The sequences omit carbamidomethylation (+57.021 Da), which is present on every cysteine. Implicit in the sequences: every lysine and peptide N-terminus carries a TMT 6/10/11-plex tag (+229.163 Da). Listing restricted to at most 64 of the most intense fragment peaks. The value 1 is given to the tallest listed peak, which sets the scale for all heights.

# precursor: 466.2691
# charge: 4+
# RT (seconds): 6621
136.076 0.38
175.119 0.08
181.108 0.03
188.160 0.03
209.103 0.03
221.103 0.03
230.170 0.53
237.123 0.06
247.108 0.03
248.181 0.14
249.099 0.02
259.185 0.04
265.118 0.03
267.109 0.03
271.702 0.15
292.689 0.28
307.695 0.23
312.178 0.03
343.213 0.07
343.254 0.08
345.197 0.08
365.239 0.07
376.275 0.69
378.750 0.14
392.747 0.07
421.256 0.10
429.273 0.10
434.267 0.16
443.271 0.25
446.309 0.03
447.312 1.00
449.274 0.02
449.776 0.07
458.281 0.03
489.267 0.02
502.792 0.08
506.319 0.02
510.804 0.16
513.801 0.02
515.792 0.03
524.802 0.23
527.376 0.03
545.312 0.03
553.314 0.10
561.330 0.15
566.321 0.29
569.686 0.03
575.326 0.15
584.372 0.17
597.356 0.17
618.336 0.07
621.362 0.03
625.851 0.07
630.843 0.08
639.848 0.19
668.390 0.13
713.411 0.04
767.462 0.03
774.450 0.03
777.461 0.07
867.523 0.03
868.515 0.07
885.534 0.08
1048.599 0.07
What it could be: {"IRDAVTYTEHAK": 0.99}
Modifications: only the fixed ones
Precursor error: +0.5 ppm
Backbone bonds with an ion: 10 of 11
Protein: Histone H4 (H4C1, P62805)
Protein's organism: Homo sapiens
Termini: one end was not made by the enzyme
Order not fixed by the main ion series: R2-D3
Peak assignments: 136.076 is imm. Y, 181.108 is int. HA-28, 209.103 is int. HA, 230.170 is cleaved tag, 237.123 is int. TY-28, 247.108 is int. TY-18, 249.099 is int. EH-18, 265.118 is int. TY, 267.109 is int. EH, 292.689 is y(3)^2, 307.695 is b(3)^2, 343.213 is b(4)^2, 343.254 is b(1), 376.275 is y(1), 392.747 is b(5)^2, 434.267 is b(6)-18^2, 443.271 is b(6)^2, 447.312 is y(2), 489.267 is y(6)^2, 515.792 is b(7)-18^2, 524.802 is b(7)^2, 566.321 is b(8)-18^2, 575.326 is b(8)^2, 584.372 is y(3), 597.356 is b(3)-17, 630.843 is b(9)-18^2, 639.848 is b(9)^2, 668.390 is b(4)-17, 713.411 is y(4), 767.462 is b(5)-17, 867.523 is b(6)-18, 868.515 is b(6)-17, 885.534 is b(6), 1048.599 is b(7)

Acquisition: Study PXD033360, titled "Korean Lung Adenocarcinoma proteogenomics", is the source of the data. Source organism: Homo sapiens. Experimental condition: material: lung tissue; clinical group: never-smoker lung adenocarcinoma without EGFR or ALK alteration; extract: tryptic peptides, high-pH reversed-phase fraction, global proteome; fraction: 18. Peptides were produced with trypsin as the protease. Acquisition: HCD on Q Exactive.